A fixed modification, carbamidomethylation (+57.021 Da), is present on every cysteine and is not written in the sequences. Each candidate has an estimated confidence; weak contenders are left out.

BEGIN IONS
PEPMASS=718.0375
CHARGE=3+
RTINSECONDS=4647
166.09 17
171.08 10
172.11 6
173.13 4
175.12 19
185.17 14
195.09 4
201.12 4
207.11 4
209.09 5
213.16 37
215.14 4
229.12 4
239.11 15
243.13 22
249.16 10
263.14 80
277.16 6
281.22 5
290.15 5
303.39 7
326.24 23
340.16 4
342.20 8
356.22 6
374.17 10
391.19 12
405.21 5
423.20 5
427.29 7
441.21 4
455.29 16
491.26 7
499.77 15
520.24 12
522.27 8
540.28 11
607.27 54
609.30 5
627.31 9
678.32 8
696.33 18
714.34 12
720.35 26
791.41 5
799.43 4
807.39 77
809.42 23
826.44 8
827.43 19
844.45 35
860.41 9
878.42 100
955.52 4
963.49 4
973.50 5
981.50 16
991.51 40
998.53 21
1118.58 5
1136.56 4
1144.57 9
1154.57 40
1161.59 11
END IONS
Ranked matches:
1. THTTVSSIK[+43.0058]YLASLSESER, 0.90
Chemical formula: C91H150N26O34; Precursor error: +4.6 ppm; Share of listed intensity explained: 65%; Bond coverage: 16 of 18; Source protein: Phenylalanine--tRNA ligase alpha subunit (pheS, Q6LX56)
Peak assignments: 878.42 = y_8, 807.39 = y_7, 607.27 = y_5, 1154.57 = y_10, 991.51 = y_9, 720.35 = y_6, 809.42 = b_8-H2O, 998.53 = b_9, 827.43 = b_8, 175.12 = y_1, 696.33 = b_7-H2O, 981.50 = b_9-NH3, 239.11 = b_2, 499.77 = b_9++, 714.34 = b_7, 391.19 = y_3, 520.24 = y_4, 1161.59 = b_10, 540.28 = b_5, 249.16 = int. YL-CO, 374.17 = y_3-NH3, 860.41 = y_8-H2O, 627.31 = b_6, 1144.57 = b_10-NH3, 522.27 = b_5-H2O, 491.26 = b_9-NH3++, 277.16 = int. YL, 973.50 = y_9-H2O, 423.20 = b_4-H2O, 609.30 = b_6-H2O, 405.21 = b_8-H2O++, 340.16 = b_3, 201.12 = int. TV, 173.13 = int. TV-CO, 799.43 = a_8, 441.21 = b_4, 1136.56 = y_10-H2O

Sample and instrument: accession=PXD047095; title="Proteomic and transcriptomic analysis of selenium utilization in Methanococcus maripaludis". Taxon: Methanococcus maripaludis. The sample: strain: JJ (DSM 2067); genome: CP026606; material: cells; medium: McSe medium. Digest: trypsin. Instrument used: Q Exactive. Fragmentation used: HCD.